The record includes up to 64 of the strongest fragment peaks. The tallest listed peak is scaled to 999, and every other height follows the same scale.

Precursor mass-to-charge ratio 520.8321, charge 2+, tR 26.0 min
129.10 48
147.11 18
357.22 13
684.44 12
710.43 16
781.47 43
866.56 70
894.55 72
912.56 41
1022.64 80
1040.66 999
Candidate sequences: {"SLRPGKAALK": "90%"}
Modifications: none
Precursor error: -0.5 ppm
Share of listed intensity explained: 91%
Bond coverage: 4 of 9
Protein match: Rotatin (RTTN, Q86VV8)
Matched peaks: 1040.66 (precursor), 894.55 (b9), 866.56 (a9), 129.10 (y1-H2O), 781.47 (b8), 147.11 (y1), 710.43 (b7), 357.22 (b3), 684.44 (y7)

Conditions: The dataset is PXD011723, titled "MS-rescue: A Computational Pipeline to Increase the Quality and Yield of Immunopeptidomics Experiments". Derived from Homo sapiens. No protease digestion was performed before the peptides were measured. Measurements were performed with Orbitrap Fusion Lumos as the instrument.